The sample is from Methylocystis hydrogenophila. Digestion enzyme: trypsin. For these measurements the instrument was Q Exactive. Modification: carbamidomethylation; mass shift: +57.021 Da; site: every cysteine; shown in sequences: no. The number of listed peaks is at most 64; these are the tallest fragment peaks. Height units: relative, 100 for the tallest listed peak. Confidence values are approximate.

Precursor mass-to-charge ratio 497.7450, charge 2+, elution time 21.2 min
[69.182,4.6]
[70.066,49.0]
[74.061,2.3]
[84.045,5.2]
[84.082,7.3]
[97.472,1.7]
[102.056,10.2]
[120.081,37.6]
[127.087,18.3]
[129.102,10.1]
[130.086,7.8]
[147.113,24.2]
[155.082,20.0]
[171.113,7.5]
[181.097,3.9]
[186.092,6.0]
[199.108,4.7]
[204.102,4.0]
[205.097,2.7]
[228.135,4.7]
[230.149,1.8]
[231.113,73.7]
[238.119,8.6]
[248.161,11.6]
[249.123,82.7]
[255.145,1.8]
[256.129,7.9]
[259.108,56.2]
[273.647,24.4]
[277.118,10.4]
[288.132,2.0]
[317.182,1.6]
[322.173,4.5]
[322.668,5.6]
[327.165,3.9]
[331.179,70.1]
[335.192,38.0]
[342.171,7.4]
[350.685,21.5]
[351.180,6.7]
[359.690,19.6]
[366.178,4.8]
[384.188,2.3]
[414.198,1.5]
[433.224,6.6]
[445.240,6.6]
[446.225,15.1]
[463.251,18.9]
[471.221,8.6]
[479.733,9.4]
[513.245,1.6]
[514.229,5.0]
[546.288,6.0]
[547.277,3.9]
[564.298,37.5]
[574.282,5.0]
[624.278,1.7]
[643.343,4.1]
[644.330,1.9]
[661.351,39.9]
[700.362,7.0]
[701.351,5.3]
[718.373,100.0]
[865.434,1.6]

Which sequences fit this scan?
1. EFGPTQSTK, 99%

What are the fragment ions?
70.066 immonium P, 74.061 immonium T, 84.045 immonium E-H2O, 84.082 immonium K-NH3, 102.056 a1+, 120.081 immonium F, 127.087 int. GP-CO, 129.102 y1-H2O+, 130.086 y1-NH3+, 147.113 y1+, 155.082 int. GP, 171.113 int. PT-CO, 181.097 int. PT-H2O, 199.108 int. PT, 205.097 int. FG, 230.149 y2-H2O+, 238.119 int. GPT-H2O, 248.161 y2+, 249.123 a2+, 256.129 int. GPT, 259.108 b2-H2O+, 273.647 y5-H2O++, 277.118 b2+, 317.182 y3-H2O+, 322.173 y6-H2O++, 322.668 y6-NH3++, 327.165 int. PTQ, 331.179 y6++, 335.192 y3+, 350.685 y7-H2O++, 351.180 y7-NH3++, 359.690 y7++, 384.188 int. GPTQ, 414.198 int. PTQS, 433.224 y8++, 445.240 y4-H2O+, 446.225 y4-NH3+, 463.251 y4+, 514.229 b5-H2O+, 546.288 y5-H2O+, 547.277 y5-NH3+, 564.298 y5+, 643.343 y6-H2O+, 644.330 y6-NH3+, 661.351 y6+, 700.362 y7-H2O+, 701.351 y7-NH3+, 718.373 y7+, 865.434 y8+

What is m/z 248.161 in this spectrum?
Ion y2+ is the peak at m/z 248.161: the last 2 residues (TK), charge 1+.

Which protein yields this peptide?
3',5'-cyclic-nucleotide phosphodiesterase (EHO51_05620, A0A3G8M592, Methylocystis rosea), residues 71 to 79.

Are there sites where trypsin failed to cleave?
Missed sites: 0.

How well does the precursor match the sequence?
Since the calculated m/z is 497.7456, the error works out to -1.3 ppm.